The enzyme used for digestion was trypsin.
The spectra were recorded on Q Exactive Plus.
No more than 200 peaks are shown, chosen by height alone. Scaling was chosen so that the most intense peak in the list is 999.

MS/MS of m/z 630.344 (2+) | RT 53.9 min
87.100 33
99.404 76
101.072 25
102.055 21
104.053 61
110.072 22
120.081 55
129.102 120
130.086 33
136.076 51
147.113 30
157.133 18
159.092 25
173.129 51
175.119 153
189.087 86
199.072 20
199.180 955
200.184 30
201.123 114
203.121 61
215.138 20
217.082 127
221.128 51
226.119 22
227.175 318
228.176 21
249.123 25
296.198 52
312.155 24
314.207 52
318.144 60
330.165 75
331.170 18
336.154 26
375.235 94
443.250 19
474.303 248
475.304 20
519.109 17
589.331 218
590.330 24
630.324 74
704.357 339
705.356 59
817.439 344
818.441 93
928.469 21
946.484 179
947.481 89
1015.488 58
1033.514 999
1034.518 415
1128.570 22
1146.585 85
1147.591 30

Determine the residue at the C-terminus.
R, that is, arginine.

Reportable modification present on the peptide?
No, nothing to report.

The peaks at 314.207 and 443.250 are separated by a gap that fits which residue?
Gap 129.043: glutamate (E), residue mass 129.043.

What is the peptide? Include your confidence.
LLSELDDVSLR
Estimated probability: 0.99

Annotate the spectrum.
{"1033.514": "y_9", "199.180": "a_2", "1034.518": "y_9 M+1", "817.439": "y_7", "704.357": "y_6", "227.175": "b_2", "474.303": "y_4", "589.331": "y_5", "946.484": "y_8", "175.119": "y_1", "217.082": "internal SE", "201.123": "internal LS", "375.235": "y_3", "818.441": "y_7 M+1", "947.481": "y_8 M+1", "189.087": "internal SE-CO", "330.165": "internal LSE", "705.356": "y_6 M+1", "314.207": "b_3", "296.198": "b_3-H2O", "173.129": "internal LS-CO", "200.184": "a_2 M+1", "312.155": "internal LSE-H2O", "590.330": "y_5 M+1", "102.055": "immonium E", "928.469": "y_8-H2O", "228.176": "b_2 M+1", "475.304": "y_4 M+1", "199.072": "internal SE-H2O", "443.250": "b_4", "331.170": "internal LSE M+1"}

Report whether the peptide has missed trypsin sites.
There are none.

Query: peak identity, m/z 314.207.
m/z 314.207, ion b_3, the first 3 residues (LLS), charge 1+.